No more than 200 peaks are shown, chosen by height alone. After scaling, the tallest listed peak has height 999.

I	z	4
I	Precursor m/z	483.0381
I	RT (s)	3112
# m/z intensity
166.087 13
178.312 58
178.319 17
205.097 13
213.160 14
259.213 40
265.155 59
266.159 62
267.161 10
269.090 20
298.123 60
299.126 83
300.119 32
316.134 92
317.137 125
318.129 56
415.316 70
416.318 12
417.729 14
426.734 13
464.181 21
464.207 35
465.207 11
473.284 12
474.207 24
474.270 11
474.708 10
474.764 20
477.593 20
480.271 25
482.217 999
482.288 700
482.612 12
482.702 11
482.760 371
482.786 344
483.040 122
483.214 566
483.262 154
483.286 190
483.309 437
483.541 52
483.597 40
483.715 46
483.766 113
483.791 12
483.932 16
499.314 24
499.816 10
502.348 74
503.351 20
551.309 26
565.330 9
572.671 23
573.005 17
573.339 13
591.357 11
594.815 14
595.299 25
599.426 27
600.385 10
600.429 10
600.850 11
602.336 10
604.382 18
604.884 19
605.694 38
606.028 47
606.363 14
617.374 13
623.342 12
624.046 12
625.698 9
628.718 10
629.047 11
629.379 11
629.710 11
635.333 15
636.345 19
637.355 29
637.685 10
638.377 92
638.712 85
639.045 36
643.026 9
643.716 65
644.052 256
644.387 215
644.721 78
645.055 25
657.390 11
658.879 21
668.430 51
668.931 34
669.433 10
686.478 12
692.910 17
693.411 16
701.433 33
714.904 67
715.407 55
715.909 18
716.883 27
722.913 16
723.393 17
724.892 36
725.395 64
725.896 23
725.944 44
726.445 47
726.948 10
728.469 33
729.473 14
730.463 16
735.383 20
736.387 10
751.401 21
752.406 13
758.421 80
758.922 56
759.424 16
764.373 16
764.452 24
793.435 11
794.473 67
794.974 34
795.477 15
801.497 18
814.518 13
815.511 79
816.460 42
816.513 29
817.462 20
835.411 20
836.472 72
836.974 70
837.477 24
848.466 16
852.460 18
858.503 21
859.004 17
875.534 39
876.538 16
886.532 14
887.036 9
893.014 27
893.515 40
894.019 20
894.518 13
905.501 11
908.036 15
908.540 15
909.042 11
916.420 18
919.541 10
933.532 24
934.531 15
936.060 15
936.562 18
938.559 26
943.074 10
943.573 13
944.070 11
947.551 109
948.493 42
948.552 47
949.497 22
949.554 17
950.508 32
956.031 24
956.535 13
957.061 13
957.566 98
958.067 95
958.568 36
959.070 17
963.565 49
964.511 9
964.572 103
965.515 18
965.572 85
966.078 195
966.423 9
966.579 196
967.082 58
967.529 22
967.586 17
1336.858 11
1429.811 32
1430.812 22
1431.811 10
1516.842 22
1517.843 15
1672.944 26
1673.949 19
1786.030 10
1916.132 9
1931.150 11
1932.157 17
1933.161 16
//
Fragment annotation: [(836.472, "y7"), (949.554, "y8"), (722.913, "y13^2+"), (480.271, "z4"), (595.299, "z5"), (723.393, "z6"), (933.532, "z8"), (565.330, "z10^2+"), (600.850, "z11^2+"), (657.390, "z12^2+"), (714.904, "z13^2+"), (758.421, "z14^2+"), (893.014, "z16^2+"), (259.213, "c2"), (415.316, "c3"), (502.348, "c4"), (617.374, "c5"), (730.463, "c6"), (801.497, "c7"), (499.314, "c9^2+"), (604.382, "c11^2+"), (668.430, "c12^2+"), (725.944, "c13^2+"), (794.473, "c14^2+"), (858.503, "c15^2+"), (572.671, "c15^3+"), (908.036, "c16^2+"), (605.694, "c16^3+"), (213.160, "y2-H2O"), (1429.811, "z13+H"), (1516.842, "z14+H"), (1672.944, "z15+H"), (1786.030, "z16+H"), (483.040, "prec^4+"), (643.716, "prec^3+"), (416.318, "c3 13C"), (483.286, "prec^4+ 13C"), (483.541, "prec^4+ 13C2"), (499.816, "c9^2+ 13C"), (503.351, "c4 13C"), (573.005, "c15^3+ 13C"), (573.339, "c15^3+ 13C2"), (604.884, "c11^2+ 13C"), (606.028, "c16^3+ 13C"), (606.363, "c16^3+ 13C2"), (668.931, "c12^2+ 13C"), (669.433, "c12^2+ 13C2"), (715.407, "z13^2+ 13C"), (715.909, "z13^2+ 13C2"), (726.445, "c13^2+ 13C"), (726.948, "c13^2+ 13C2"), (758.922, "z14^2+ 13C"), (759.424, "z14^2+ 13C2"), (794.974, "c14^2+ 13C"), (795.477, "c14^2+ 13C2"), (837.477, "y7 13C"), (859.004, "c15^2+ 13C"), (893.515, "z16^2+ 13C"), (894.019, "z16^2+ 13C2"), (894.518, "z16^2+ 13C3"), (908.540, "c16^2+ 13C"), (909.042, "c16^2+ 13C2"), (934.531, "z8 13C"), (1430.812, "z13+H 13C"), (1431.811, "z13+H 13C2"), (1517.843, "z14+H 13C"), (1673.949, "z15+H 13C")]
Putative IDs:
- KLRSDIAVPIPKDHQVL | confident
Elemental formula: C87H149N25O24
Calculated mass: 1928.1207 Da
Error: +1.3 ppm
Species: Homo sapiens
Residues the ladder does not order: V8-P9

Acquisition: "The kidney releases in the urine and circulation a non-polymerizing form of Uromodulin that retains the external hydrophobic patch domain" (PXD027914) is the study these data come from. This one is from Homo sapiens. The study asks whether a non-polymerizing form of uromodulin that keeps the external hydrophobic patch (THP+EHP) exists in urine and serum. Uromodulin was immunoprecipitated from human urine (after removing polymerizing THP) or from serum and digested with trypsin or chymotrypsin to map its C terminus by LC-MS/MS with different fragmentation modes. The sample: method: Orbitrap Fusion Lumos, chymotrypsin digest, EThcD. Cleavage enzyme: chymotrypsin. Ion dissociation was performed by EThcD.